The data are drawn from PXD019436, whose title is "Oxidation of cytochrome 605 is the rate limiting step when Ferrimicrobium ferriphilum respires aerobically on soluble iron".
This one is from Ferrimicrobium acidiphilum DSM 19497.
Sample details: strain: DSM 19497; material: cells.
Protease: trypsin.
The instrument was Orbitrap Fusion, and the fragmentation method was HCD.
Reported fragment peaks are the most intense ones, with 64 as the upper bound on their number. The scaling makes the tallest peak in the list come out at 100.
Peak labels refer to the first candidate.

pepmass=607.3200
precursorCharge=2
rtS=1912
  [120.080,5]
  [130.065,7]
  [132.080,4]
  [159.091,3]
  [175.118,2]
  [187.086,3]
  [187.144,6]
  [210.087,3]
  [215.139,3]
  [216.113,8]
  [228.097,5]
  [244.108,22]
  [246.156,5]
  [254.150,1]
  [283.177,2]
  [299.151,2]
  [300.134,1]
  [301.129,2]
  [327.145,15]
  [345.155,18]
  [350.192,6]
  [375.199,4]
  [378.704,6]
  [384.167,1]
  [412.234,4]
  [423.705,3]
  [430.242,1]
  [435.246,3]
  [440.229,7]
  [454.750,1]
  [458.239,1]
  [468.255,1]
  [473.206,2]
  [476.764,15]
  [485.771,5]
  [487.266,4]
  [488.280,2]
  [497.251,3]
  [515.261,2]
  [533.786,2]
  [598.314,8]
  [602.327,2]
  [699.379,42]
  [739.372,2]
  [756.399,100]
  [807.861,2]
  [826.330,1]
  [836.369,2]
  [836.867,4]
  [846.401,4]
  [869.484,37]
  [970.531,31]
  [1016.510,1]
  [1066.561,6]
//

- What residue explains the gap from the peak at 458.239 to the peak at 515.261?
  A difference of 57.022 is observed; it matches glycine (G), residue mass 57.021.

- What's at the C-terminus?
  Arginine, written R.

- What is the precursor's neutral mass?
  Taking the proton mass 1.00728 off the m/z and then multiplying by 2 gives 1212.625 Da.

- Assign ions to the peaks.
  - y_1 +R, 175.118
- y_2 +A, 246.156
- y_3 +E, 375.199
- y_4 +I, 488.280
- y_5 +N, 602.327
- y_6 +P, 699.379
- y_6^2, 350.192
- y_7 +G, 756.399
- y_7^2, 378.704
- y_8 +L, 869.484
- y_8^2, 435.246
- y_9 +T, 970.531
- y_9^2, 485.771
- b_2 +GW, 244.108
- b_3 +T, 345.155
- b_4 +L, 458.239
- b_5 +G, 515.261
- y_7-NH3, 739.372
- y_9-H2O^2, 476.764
- b_3-H2O, 327.145
- b_4-H2O, 440.229
- b_5-H2O, 497.251
- a_2, 216.113
- a_4, 430.242
- a_5, 487.266
- p-H2O^2, 598.314
- int. TL-CO, 187.144
- int. TL, 215.139
- imm(W), 159.091

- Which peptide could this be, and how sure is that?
  GWTLGPNIEAR
Certainty: very high